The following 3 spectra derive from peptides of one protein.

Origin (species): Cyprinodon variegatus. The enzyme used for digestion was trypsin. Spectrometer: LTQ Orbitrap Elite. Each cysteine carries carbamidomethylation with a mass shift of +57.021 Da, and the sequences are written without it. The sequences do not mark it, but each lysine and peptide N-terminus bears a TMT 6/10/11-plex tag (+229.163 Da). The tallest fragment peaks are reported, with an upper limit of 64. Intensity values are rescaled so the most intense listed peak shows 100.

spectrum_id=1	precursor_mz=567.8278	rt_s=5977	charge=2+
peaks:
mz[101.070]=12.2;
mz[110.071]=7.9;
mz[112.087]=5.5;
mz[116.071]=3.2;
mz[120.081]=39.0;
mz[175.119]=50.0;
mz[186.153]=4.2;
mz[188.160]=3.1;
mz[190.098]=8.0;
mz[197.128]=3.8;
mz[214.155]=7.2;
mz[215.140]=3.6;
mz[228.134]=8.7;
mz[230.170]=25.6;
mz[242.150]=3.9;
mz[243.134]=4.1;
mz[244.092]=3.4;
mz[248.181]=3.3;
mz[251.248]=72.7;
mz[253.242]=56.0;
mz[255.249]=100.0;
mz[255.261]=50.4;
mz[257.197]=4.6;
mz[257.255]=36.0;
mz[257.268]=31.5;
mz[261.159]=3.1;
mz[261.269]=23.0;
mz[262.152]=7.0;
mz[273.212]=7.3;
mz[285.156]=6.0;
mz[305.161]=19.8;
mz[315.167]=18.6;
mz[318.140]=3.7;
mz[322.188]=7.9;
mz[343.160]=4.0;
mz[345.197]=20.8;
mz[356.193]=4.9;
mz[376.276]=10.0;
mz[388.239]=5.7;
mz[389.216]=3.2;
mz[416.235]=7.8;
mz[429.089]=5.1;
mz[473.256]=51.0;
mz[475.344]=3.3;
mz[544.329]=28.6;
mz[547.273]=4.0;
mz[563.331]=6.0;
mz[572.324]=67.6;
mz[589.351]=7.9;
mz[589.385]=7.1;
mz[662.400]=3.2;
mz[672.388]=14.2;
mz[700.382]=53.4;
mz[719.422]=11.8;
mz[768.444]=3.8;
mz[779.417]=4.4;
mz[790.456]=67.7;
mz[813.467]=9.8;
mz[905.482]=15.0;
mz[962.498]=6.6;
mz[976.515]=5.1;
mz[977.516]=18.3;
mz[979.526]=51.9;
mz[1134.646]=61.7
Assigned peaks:
- 175.119: y1 +R
- 322.188: y2 +F
- 563.331: y4 +QL
- 662.400: y5 +V
- 719.422: y6 +G
- 790.456: y7 +A
- 345.197: b1 +D
- 416.235: b2 +A
- 473.256: b3 +G
- 572.324: b4 +V
- 700.382: b5 +Q
- 813.467: b6 +L
- 305.161: y2-NH3
- 388.239: a2
- 544.329: a4
- 672.388: a5
- 1134.646: parent
- 228.134: internal-AGV
- 285.156: internal-GVQ
- 356.193: internal-AGVQ
- 389.216: internal-QLF
- 101.070: imm Q
- 112.087: imm R-NH3
- 120.081: imm F
- 230.170: cleaved tag
Candidates, best first:
- DAGVQLFR (0.99)

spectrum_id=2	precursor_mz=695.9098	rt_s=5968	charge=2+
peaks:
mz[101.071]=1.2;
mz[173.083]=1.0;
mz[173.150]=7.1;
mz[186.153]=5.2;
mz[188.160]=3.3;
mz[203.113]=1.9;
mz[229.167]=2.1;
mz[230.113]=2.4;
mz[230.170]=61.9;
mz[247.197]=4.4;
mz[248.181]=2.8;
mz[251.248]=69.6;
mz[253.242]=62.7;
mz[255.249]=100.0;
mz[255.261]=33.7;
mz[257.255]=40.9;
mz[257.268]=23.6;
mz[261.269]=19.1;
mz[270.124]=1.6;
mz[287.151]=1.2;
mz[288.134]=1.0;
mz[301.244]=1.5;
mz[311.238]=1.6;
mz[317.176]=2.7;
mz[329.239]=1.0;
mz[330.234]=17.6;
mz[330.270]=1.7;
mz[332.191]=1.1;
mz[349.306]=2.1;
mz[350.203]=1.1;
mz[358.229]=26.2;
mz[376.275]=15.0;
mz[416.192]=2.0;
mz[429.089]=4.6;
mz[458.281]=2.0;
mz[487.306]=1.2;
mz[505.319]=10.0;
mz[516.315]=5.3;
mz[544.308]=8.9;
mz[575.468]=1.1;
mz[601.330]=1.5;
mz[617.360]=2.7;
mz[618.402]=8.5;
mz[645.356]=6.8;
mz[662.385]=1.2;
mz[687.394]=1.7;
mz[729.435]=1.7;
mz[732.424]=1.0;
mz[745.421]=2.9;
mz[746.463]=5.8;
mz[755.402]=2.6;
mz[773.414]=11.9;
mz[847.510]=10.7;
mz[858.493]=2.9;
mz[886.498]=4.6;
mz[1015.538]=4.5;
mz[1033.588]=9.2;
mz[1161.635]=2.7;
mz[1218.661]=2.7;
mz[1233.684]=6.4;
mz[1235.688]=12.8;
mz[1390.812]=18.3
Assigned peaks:
- 376.275: y1 +K
- 505.319: y2 +E
- 618.402: y3 +L
- 746.463: y4 +Q
- 847.510: y5 +T
- 1033.588: y6 +W
- 358.229: b1 +Q
- 544.308: b2 +W
- 645.356: b3 +T
- 773.414: b4 +Q
- 886.498: b5 +L
- 1015.538: b6 +E
- 487.306: y2-H2O
- 729.435: y4-NH3
- 755.402: b4-H2O
- 330.234: a1
- 516.315: a2
- 617.360: a3
- 745.421: a4
- 687.394: parent-NH3++
- 1390.812: parent
- 416.192: internal-WTQ
- 101.071: imm Q
- 230.170: cleaved tag
Candidates, best first:
- QWTQLEK (0.99)

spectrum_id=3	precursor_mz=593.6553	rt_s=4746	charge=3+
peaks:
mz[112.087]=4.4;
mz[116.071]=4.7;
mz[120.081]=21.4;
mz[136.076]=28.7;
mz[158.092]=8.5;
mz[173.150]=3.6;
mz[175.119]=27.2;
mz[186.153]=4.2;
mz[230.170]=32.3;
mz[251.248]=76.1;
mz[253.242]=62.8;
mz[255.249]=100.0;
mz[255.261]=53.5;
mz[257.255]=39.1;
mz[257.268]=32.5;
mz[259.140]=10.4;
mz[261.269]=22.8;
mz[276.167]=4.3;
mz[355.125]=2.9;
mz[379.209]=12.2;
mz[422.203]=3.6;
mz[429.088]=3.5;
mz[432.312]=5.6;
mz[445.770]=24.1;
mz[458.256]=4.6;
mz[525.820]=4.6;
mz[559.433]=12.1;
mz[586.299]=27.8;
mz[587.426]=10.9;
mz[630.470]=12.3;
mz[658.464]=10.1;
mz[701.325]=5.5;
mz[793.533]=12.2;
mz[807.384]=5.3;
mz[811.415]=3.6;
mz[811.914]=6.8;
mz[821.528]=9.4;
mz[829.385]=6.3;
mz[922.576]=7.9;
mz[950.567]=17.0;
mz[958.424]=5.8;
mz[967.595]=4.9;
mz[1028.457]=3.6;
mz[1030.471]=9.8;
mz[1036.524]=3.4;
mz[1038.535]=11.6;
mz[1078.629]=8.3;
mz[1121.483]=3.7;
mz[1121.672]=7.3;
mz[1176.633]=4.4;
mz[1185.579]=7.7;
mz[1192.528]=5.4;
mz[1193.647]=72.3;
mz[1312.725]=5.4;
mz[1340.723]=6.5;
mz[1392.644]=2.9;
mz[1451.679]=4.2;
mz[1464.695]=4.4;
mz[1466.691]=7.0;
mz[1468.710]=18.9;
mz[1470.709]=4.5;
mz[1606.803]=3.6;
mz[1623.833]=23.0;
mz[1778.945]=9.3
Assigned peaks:
- 175.119: y1 +R
- 276.167: y2 +T
- 586.299: y4 +FY
- 701.325: y5 +D
- 829.385: y6 +Q
- 958.424: y7 +E
- 1121.483: y8 +Y
- 1192.528: y9 +A
- 587.426: b1 +K
- 658.464: b2 +A
- 821.528: b3 +Y
- 950.567: b4 +E
- 1078.629: b5 +Q
- 1193.647: b6 +D
- 1340.723: b7 +F
- 158.092: y1-NH3
- 259.140: y2-NH3
- 422.203: y3-NH3
- 1176.633: b6-NH3
- 559.433: a1
- 630.470: a2
- 793.533: a3
- 922.576: a4
- 1312.725: a7
- 1778.945: parent
- 112.087: imm R-NH3
- 120.081: imm F
- 136.076: imm Y
- 230.170: cleaved tag
Candidates, best first:
- KAYEQDFYTR (0.99)

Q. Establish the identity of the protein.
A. Peroxisomal sarcosine oxidase (A0A3Q2CPC8).

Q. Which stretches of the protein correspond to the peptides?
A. KAYEQDFYTR (56-65), QWTQLEK (73-79), DAGVQLFR (80-87).

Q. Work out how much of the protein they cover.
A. The covered part amounts to 25 of 388 residues (6%).